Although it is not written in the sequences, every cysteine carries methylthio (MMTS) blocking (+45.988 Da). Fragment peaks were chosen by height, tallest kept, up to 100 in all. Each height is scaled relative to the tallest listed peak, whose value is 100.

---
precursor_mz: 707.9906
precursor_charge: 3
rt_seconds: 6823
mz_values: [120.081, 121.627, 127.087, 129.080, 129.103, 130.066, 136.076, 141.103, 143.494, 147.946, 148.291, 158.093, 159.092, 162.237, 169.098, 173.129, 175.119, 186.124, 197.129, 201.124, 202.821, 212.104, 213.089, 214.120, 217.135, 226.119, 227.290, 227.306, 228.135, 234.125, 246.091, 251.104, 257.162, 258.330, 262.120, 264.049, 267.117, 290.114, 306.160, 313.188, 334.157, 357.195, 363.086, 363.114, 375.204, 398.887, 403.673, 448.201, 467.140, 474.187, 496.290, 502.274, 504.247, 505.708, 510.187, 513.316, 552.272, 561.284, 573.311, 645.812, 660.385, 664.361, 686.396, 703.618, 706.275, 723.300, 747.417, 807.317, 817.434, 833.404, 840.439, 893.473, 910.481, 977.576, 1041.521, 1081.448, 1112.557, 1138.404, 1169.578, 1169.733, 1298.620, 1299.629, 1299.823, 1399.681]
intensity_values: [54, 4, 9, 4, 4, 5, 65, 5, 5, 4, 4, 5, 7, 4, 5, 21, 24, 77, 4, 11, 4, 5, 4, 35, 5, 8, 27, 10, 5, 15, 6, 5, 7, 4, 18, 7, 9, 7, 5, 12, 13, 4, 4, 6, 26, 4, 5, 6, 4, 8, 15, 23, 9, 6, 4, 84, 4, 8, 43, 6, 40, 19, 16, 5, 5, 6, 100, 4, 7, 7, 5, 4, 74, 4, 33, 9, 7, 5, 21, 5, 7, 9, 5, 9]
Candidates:
1. NVVCNFTEGAMYSFPQIR - 0.99
Molecular formula: C93H140N24O27S3
Theoretical neutral mass: 2120.9482 Da
Mass error: +0.8 ppm
Intensity explained: 63%
Bond coverage: 12 of 17
Organism: Arabidopsis thaliana
Precursor neutral mass: 2120.950 Da
Fragment assignments: 747.42 (y6) | 513.32 (y4) | 186.12 (a2) | 910.48 (y7) | 136.08 (immonium Y) | 120.08 (immonium F) | 660.39 (y5) | 214.12 (b2) | 1041.52 (y8) | 175.12 (y1) | 1169.58 (y10) | 262.12 (int(NF)) | 496.29 (y4-NH3) | 234.13 (int(NF-CO)) | 313.19 (b3) | 1299.63 (y11 M+1) | 1081.45 (b10) | 1399.68 (y12) | 226.12 (int(PQ)) | 264.05 (int(CN)) | 1112.56 (y9) | 1298.62 (y11) | 257.16 (y4++) | 363.11 (int(VCN)) | 723.30 (b6) | 706.28 (b6-NH3) | 251.10 (int(YS)) | 158.09 (y1-NH3) | 510.19 (int(VCNF)) | 807.32 (b7-NH3)

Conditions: Organism: Arabidopsis thaliana. Sample conditions: strain: Col-0; material: seedlings, 7-day-old; extract: streptavidin pull-down of biotinylated proteins, on-bead trypsin digest. The protease here was trypsin. Measured on Orbitrap Exploris 480 (HCD).